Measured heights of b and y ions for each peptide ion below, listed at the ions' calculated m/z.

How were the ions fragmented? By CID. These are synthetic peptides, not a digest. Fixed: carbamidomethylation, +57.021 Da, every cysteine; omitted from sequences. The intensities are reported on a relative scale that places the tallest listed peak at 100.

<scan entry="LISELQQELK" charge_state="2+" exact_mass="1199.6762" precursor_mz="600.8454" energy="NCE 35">
<mass>227.1754 260.1969 314.2074 379.7240 389.2395 443.2500 444.2453 487.7613 517.2980 544.3033 556.3341 645.3566 684.3926 758.4407 812.4512 887.4833 941.4938 974.5153 1054.5779 1087.5994</mass>
<intensity>15 4 3 1 4 4 1 16 10 4 7 15 5 12 3 8 6 100 11 1</intensity>
<label>"b2" "y2" "b3" "y6++" "y3" "b4" "y7++" "y8++" "y4" "y9++" "b5" "y5" "b6" "y6" "b7" "y7" "b8" "y8" "b9" "y9"</label>
</scan>

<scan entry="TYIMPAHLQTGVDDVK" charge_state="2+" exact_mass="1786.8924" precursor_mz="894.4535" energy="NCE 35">
<mass>265.1183 361.2082 378.2024 431.2193 464.2415 476.2351 509.2428 528.2708 556.2908 575.3035 591.8093 606.2956 607.3054 632.3250 640.3357 677.3327 705.8559 714.3530 733.3727 762.3979 771.8665 814.3916 821.4007 843.9296 861.4312 927.4757 974.5153 1055.5343 1111.5742 1156.5819 1182.6113 1213.6034 1279.6641 1312.6719 1410.7046 1427.6987 1523.7887 1542.7257 1641.7941</mass>
<intensity>9 5 22 1 2 6 5 2 10 1 1 2 2 6 60 6 48 2 13 31 4 9 9 6 9 12 16 8 14 5 6 1 100 9 12 7 3 23 9</intensity>
<label>"b2" "y3" "b3" "y8++" "b8++" "y4" "b4" "b9++" "y10++" "y5" "y11++" "b5" "b11++" "y6" "y12++" "b6" "y13++" "b13++" "y7" "y14++" "b14++" "b7" "b15++" "y15++" "y8" "b8" "y9" "b9" "y10" "b10" "y11" "b11" "y12" "b12" "y13" "b13" "y14" "b14" "b15"</label>
</scan>

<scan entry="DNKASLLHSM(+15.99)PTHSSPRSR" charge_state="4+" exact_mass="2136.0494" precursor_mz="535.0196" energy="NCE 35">
<mass>172.4398 175.1190 201.4505 215.1082 230.0771 230.4612 258.1561 258.6243 262.1510 276.1475 301.6721 315.1663 342.1809 345.1881 358.1721 391.1927 404.2010 413.7176 418.2521 420.2034 429.2092 437.8836 440.2378 465.8897 483.5699 503.5844 512.5806 512.7678 515.3049 541.2791 541.5912 557.2715 586.2855 602.3369 605.7979 625.9758 629.8015 654.9865 656.3217 689.3689 698.3309 742.4094 754.8730 768.3672 811.4150 811.8832 826.4278 854.9310 860.4096 879.4683 890.4496 927.4755 938.4601 954.4971 966.5003 1011.5185 1024.5283 1113.5358 1171.5637</mass>
<intensity>1 3 5 1 4 4 1 1 2 1 1 1 3 2 4 1 2 3 4 6 7 1 8 25 6 19 31 31 100 7 8 5 15 10 4 8 33 5 5 10 18 6 5 1 2 2 1 1 1 1 1 1 1 1 1 1 1 1 1</intensity>
<label>"y4+++" "y1" "y5+++" "b4++" "b2" "y6+++" "y4++" "b5++" "y2" "y7+++" "y5++" "b6++" "y9+++" "y6++" "b3" "y10+++" "b11+++" "y7++" "y3" "y11+++" "b4" "b12+++" "b8++" "y12+++" "b13+++" "y13+++" "b14+++" "y9++" "y4" "y14+++" "b15+++" "b10++" "y10++" "y5" "b11++" "b17+++" "y11++" "b18+++" "b12++" "y6" "y12++" "b7" "y13++" "b14++" "y14++" "b15++" "y7" "y15++" "b16++" "b8" "y16++" "y8" "b17++" "y17++" "b9" "y18++" "y9" "b10" "y10"</label>
</scan>

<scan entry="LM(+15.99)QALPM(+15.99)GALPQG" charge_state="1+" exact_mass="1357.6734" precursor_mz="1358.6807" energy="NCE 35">
<mass>389.1853 414.2347 460.2224 485.2718 542.2933 573.3065 670.3593 689.3287 786.3815 817.3947 874.4161 899.4655 945.4532 970.5026 1058.5374 1098.5612 1155.5901 1245.5966 1283.6487</mass>
<intensity>1 1 1 1 1 1 3 1 46 4 3 4 14 1 100 3 2 1 13</intensity>
<label>"b3" "y4" "b4" "y5" "y6" "b5" "b6" "y7" "y8" "b7" "b8" "y9" "b9" "y10" "b10" "y11" "b11" "y12" "b12"</label>
</scan>

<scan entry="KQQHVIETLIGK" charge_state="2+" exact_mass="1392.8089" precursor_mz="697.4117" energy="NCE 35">
<mass>204.1343 257.1608 317.2183 385.2194 387.2420 430.3024 432.2403 436.7762 482.7642 505.3057 522.2783 531.3501 539.3062 569.3350 595.8482 621.3467 624.3589 633.3643 660.3926 734.4308 773.4767 863.4734 872.5452 964.5211 1009.6041 1077.6051 1137.6626 1190.6892 1247.7107 1265.7212</mass>
<intensity>6 6 29 8 5 14 3 7 9 19 20 36 42 21 40 35 100 75 47 18 54 20 34 13 46 48 29 53 15 21</intensity>
<label>"y2" "b2" "y3" "b3" "y7++" "y4" "b7++" "y8++" "b8++" "y9++" "b4" "y5" "b9++" "y10++" "b10++" "b5" "b11++" "y11++" "y6" "b6" "y7" "b7" "y8" "b8" "y9" "b9" "y10" "b10" "b11" "y11"</label>
</scan>

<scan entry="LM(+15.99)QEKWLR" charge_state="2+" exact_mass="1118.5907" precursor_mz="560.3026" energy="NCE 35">
<mass>175.1190 261.1267 288.2030 301.6923 389.1853 430.2429 473.2468 474.2823 503.7606 518.2279 602.3773 646.3229 731.4199 832.4022 859.4785 945.4863 1006.5139</mass>
<intensity>11 13 15 1 10 16 3 52 68 23 54 4 32 9 100 19 1</intensity>
<label>"y1" "b2" "y2" "y4++" "b3" "y6++" "b7++" "y3" "y7++" "b4" "y4" "b5" "y5" "b6" "y6" "b7" "y7"</label>
</scan>

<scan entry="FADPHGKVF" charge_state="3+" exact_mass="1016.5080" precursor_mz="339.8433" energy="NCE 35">
<mass>166.0863 197.1284 219.1128 265.1547 284.6294 294.1686 334.1397 377.1876 393.2496 400.2085 426.7218 431.1925 435.7271 450.2711 568.2514 587.3300 684.3828 753.3679</mass>
<intensity>10 1 9 2 1 25 100 1 1 5 1 2 8 9 1 4 1 1</intensity>
<label>"y1" "y3++" "b2" "y2" "b5++" "y5++" "b3" "b7++" "y3" "y7++" "b8++" "b4" "y8++" "y4" "b5" "y5" "y6" "b7"</label>
</scan>

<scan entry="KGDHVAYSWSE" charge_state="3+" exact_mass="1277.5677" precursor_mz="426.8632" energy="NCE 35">
<mass>148.0604 151.0790 186.1237 219.6084 235.0925 269.1426 301.1506 304.6612 386.1928 429.7089 438.2096 489.7194 522.7485 537.2780 547.2329 566.2645 575.7437 608.3151 671.2672 742.3043 771.3784 841.3727 858.4105 1044.4897</mass>
<intensity>16 1 1 1 14 1 1 1 1 1 1 1 34 1 1 100 1 1 1 1 1 1 1 1</intensity>
<label>"y1" "b3++" "b2" "b4++" "y2" "b5++" "b3" "b6++" "b7++" "b8++" "b4" "y8++" "b9++" "b5" "y9++" "b10++" "y10++" "b6" "y5" "y6" "b7" "y7" "b8" "b9"</label>
</scan>

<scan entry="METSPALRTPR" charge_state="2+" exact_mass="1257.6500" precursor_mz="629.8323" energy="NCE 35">
<mass>261.0904 272.1717 321.7059 357.2245 362.1380 373.2194 405.7509 449.1701 449.2669 494.2500 499.7907 529.3205 542.7764 546.2228 564.3120 617.2599 642.4045 713.4417 730.3440 810.4944 886.4451 897.5265 987.4928 998.5742 1084.5455 1127.6167</mass>
<intensity>9 6 1 1 4 7 11 8 8 1 100 3 1 1 4 1 1 1 1 6 7 1 6 2 2 1</intensity>
<label>"b2" "y2" "y5++" "y6++" "b3" "y3" "y7++" "b4" "y8++" "b9++" "y9++" "y4" "b10++" "b5" "y10++" "b6" "y5" "y6" "b7" "y7" "b8" "y8" "b9" "y9" "b10" "y10"</label>
</scan>

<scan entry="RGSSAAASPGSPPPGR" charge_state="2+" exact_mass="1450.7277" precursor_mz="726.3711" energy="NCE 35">
<mass>232.1404 329.1932 344.6723 388.1939 393.1987 421.7094 426.2221 426.2459 459.2310 497.2592 513.7518 523.2987 530.2681 532.7778 576.2938 601.3052 610.3307 610.8046 639.3153 667.3522 688.3373 764.4050 785.3900 842.4115 851.4370 922.4741 929.4435 993.5112 1026.4963 1064.5483 1123.5491 1151.5803 1238.6124 1277.6233 1295.6339</mass>
<intensity>1 5 2 4 2 1 4 4 3 2 4 54 6 1 1 12 14 14 1 7 24 29 2 5 13 9 100 5 3 4 4 2 9 16 19</intensity>
<label>"y2" "y3" "b8++" "b4" "b9++" "b10++" "y9++" "y4" "b5" "y11++" "b12++" "y5" "b6" "y12++" "y13++" "b7" "y6" "b14++" "b15++" "y7" "b8" "y8" "b9" "b10" "y9" "y10" "b11" "y11" "b12" "y12" "b13" "y13" "y14" "b15" "y15"</label>
</scan>

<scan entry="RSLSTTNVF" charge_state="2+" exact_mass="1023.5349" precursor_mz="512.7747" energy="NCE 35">
<mass>166.0863 244.1404 265.1547 323.6796 357.2245 379.1976 380.7010 430.2352 444.2565 480.2453 545.3042 581.2930 646.3519 668.3250 760.3948 781.4091 859.4632 868.4411</mass>
<intensity>9 1 3 1 1 1 4 100 1 1 2 1 2 1 16 1 32 1</intensity>
<label>"y1" "b2" "y2" "b6++" "b3" "y3" "b7++" "b8++" "b4" "y4" "b5" "y5" "b6" "y6" "b7" "y7" "b8" "y8"</label>
</scan>

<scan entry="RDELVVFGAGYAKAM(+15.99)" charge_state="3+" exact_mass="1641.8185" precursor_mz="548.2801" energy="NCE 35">
<mass>166.0532 183.0963 201.0926 237.0903 272.1353 300.1465 307.1689 328.6573 356.7030 364.1758 365.1853 392.6866 401.1779 430.2372 436.2224 458.7480 466.2207 494.2665 514.2620 522.7773 565.2892 599.2858 604.3090 613.3304 639.8275 656.3073 686.3525 703.8750 712.3988 727.3444 739.3936 743.8660 784.3658 859.4672 916.4887 931.4342 987.5258 1030.5027 1044.5472 1207.6106 1278.6477</mass>
<intensity>14 4 4 10 2 5 3 3 10 6 21 10 5 24 49 41 42 100 16 53 3 52 47 16 16 70 7 17 31 13 60 7 17 8 7 14 1 1 4 1 1</intensity>
<label>"y1" "y3++" "b3++" "y2" "b2" "y5++" "b5++" "y6++" "b6++" "y7++" "y3" "y8++" "b3" "b7++" "y4" "b8++" "y9++" "b9++" "b4" "b10++" "y11++" "y5" "b11++" "b5" "b12++" "y6" "y13++" "b13++" "b6" "y7" "b14++" "y14++" "y8" "b7" "b8" "y9" "b9" "y10" "b10" "b11" "b12"</label>
</scan>

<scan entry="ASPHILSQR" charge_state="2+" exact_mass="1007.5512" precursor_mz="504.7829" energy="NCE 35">
<mass>159.0764 175.1190 197.0977 252.1505 256.1292 303.1775 310.1818 353.6978 377.2219 390.2096 393.1881 425.7483 469.2643 616.3777 619.3562 706.3882 753.4366 834.4468 850.4894 937.5214</mass>
<intensity>1 2 1 1 1 1 1 1 6 7 3 100 3 11 4 1 6 1 3 1</intensity>
<label>"b2" "y1" "b4++" "y4++" "b3" "y2" "b6++" "b7++" "y6++" "y3" "b4" "y7++" "y8++" "y5" "b6" "b7" "y6" "b8" "y7" "y8"</label>
</scan>

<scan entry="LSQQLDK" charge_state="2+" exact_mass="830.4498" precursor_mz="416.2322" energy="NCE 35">
<mass>147.1128 201.1234 252.1448 262.1397 329.1819 359.6901 375.2238 503.2824 570.3246 631.3409 685.3515 718.3730</mass>
<intensity>64 23 20 100 21 2 2 9 3 18 23 14</intensity>
<label>"y1" "b2" "y4++" "y2" "b3" "y6++" "y3" "y4" "b5" "y5" "b6" "y6"</label>
</scan>